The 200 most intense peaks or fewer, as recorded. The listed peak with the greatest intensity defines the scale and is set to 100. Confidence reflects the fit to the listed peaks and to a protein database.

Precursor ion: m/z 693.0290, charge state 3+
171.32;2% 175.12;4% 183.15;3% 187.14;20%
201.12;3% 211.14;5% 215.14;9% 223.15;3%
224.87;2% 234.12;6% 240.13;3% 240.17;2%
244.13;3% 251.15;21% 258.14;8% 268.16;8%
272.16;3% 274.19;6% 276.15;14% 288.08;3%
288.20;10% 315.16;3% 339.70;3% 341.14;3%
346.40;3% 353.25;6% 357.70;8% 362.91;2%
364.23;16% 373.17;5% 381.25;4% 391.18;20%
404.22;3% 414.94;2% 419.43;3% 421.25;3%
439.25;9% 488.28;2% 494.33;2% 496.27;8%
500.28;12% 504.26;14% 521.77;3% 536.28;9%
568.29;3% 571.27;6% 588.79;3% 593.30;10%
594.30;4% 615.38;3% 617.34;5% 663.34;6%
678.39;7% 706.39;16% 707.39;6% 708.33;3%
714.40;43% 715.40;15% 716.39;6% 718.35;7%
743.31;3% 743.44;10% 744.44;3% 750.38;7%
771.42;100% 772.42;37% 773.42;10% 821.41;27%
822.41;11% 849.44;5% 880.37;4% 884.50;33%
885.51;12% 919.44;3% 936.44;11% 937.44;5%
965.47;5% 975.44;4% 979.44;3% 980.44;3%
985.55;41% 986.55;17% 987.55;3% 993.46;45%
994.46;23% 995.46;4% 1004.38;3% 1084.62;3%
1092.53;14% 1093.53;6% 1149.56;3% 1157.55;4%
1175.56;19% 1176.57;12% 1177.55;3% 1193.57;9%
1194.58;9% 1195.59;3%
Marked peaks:
  183.15 int(PL-CO)
  187.14 int(TI-CO)
  201.12 int(VT)
  211.14 int(PL)
  215.14 int(TI)
  223.15 a2
  251.15 b2
  258.14 y2-H2O
  268.16 int(IGP)
  272.16 int(TIG)
  276.15 y2
  288.08 int(DN(+0.98)G)
  357.70 y6^2
  364.23 b3
  373.17 y3-H2O
  381.25 int(IGPL)
  391.18 y3
  421.25 b4
  439.25 int(PLID)
  504.26 y4
  536.28 b5
  568.29 int(PLIDE)
  593.30 b6
  594.30 b6 M+1
  678.39 a7
  706.39 b7
  707.39 b7 M+1
  714.40 y6
  715.40 y6 M+1
  771.42 y7
  772.42 y7 M+1
  773.42 y7 M+2
  821.41 b8
  822.41 b8 M+1
  884.50 y8
  885.51 y8 M+1
  936.44 b9
  937.44 b9 M+1
  965.47 a10
  975.44 b10-H2O
  985.55 y9
  986.55 y9 M+1
  987.55 y9 M+2
  993.46 b10
  994.46 b10 M+1
  995.46 b10 M+2
  1084.62 y10
  1092.53 b11
  1093.53 b11 M+1
  1175.56 b12-H2O
  1176.57 b12-H2O M+1
  1193.57 b12
  1194.58 b12 M+1
  1195.59 b12 M+2
Peptide matches:
1. LHIGDGLDN(+0.98)GVTIGPLIDEK - secure, 99%
Mods: deamidation on N9 | Elemental formula: C91H149N23O32 | Calculated mass: 2076.0739 Da | Bond coverage: 16 of 19 | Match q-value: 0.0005 | Measured neutral mass: 2076.065 Da | Stretches of unproven order: L1-H2, P15-L16, E19-K20

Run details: Proteins were subjected to digestion with trypsin. For these measurements the instrument was Orbitrap Fusion Lumos and fragmentation was done by HCD.